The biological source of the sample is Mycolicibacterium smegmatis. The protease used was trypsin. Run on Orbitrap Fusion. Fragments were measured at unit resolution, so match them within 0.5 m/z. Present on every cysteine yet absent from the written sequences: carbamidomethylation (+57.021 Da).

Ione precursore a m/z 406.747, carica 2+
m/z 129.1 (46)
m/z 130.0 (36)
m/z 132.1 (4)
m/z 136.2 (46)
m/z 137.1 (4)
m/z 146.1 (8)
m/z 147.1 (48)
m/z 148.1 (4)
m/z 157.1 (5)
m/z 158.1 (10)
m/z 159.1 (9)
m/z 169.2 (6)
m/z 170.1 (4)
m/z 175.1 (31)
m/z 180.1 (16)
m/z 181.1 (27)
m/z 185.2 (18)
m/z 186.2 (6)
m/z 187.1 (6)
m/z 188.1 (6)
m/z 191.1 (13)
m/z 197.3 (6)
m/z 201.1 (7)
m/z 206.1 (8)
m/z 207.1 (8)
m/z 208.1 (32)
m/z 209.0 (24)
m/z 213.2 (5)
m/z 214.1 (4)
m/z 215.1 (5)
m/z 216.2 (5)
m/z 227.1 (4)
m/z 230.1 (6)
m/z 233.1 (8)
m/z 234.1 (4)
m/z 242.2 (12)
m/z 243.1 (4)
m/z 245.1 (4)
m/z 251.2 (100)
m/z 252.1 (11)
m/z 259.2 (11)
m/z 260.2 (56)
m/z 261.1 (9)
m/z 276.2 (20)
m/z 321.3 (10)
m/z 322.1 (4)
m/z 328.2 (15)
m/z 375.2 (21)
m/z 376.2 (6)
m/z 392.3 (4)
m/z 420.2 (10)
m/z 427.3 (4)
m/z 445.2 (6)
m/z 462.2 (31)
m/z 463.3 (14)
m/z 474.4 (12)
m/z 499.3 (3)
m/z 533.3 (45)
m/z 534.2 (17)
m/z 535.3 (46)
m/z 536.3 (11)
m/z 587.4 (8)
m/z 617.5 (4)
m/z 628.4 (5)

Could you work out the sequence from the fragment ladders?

Precursor: m/z 406.747; charge: 2+; neutral mass: 811.479 Da.

From a start of water plus a proton (19.018), the y ions read from the C-terminal end:
y1 147.1: +128.1 = K/Q
y2 260.2: +113.1 = L/I
y3 375.2: +115.0 = D
y4 474.4: +99.2 = V
y5 587.4: +113.0 = L/I
Gap between the last y ion and the whole peptide (MH+): 225.1 = tentatively K/Q + P, order unknown

Putting the steps together: <225.1>LVDL(K/Q). This is not a full sequence. Any L could be I.

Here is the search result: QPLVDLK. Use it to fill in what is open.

Gap 225.1 -> QP (225.111)
Calculated mass 811.480 Da; observed 811.479 Da.

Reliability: high, 99%
Fragment ions: y1-H2O = 129.1; y1 = 147.1; b2-H2O = 208.1; y2-H2O = 242.2; y2 = 260.2; b3-H2O = 321.3; y3 = 375.2; y3 M+1 = 376.2; b4-H2O = 420.2; y4 = 474.4; b5-H2O = 535.3; y5 = 587.4